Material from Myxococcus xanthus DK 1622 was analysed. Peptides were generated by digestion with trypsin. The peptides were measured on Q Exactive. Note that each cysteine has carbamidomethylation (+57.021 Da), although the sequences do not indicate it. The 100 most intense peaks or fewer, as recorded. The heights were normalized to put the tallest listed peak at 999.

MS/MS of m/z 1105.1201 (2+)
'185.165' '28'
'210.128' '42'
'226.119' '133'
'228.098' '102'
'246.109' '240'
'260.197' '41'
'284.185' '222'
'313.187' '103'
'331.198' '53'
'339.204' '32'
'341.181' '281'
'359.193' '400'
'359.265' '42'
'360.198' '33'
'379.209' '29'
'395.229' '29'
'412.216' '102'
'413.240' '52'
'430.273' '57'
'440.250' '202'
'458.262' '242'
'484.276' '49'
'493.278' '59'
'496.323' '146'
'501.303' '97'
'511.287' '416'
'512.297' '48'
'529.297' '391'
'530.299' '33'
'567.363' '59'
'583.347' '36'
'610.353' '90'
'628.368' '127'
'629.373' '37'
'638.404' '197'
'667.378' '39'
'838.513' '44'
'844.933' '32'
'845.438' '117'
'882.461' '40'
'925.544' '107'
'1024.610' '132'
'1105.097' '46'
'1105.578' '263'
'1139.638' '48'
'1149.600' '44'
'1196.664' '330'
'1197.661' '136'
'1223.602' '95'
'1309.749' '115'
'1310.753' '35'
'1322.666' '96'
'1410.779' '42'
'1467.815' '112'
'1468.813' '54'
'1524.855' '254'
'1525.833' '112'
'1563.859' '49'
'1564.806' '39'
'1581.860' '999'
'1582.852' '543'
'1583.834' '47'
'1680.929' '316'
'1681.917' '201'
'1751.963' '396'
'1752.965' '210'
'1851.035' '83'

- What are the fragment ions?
  260.20 [y2 +LK]; 359.27 [y3 +V]; 496.32 [y4 +H]; 567.36 [y5 +A]; 638.40 [y6 +A]; 838.51 [y8 +TV]; 925.54 [y9 +S]; 1024.61 [y10 +V]; 1139.64 [y11 +D]; 1196.66 [y12 +G]; 1309.75 [y13 +I]; 1467.82 [y15 +GT]; 1524.86 [y16 +G]; 1581.86 [y17 +G]; 1680.93 [y18 +V]; 1751.96 [y19 +A]; 1851.04 [y20 +V]; 246.11 [b3 +SGT]; 359.19 [b4 +L]; 458.26 [b5 +V]; 529.30 [b6 +A]; 628.37 [b7 +V]; 1563.86 [y17-H2O]; 228.10 [b3-H2O]; 341.18 [b4-H2O]; 440.25 [b5-H2O]; 511.29 [b6-H2O]; 610.35 [b7-H2O]; 667.38 [b8-H2O]; 882.46 [b11-H2O]; 331.20 [a4]; 501.30 [a6]; 379.21 [int VAAH]; 360.20 [b4 isotope]; 530.30 [b6 isotope]; 629.37 [b7 isotope]; 1197.66 [y12 isotope]; 1310.75 [y13 isotope]; 1468.81 [y15 isotope]; 1582.85 [y17 isotope]; 1752.97 [y19 isotope]

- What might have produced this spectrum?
  SGTLVAVGGGTIGDVSTVAAHVLK [90%]

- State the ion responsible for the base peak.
  The ion y17 gives the peak at m/z 1581.860; it corresponds to the last 17 residues (GGGTIGDVSTVAAHVLK), charge 1+.

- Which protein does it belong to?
  3-dehydroquinate synthase (MXAN_3521, Q1D6K8), residues 55 to 78.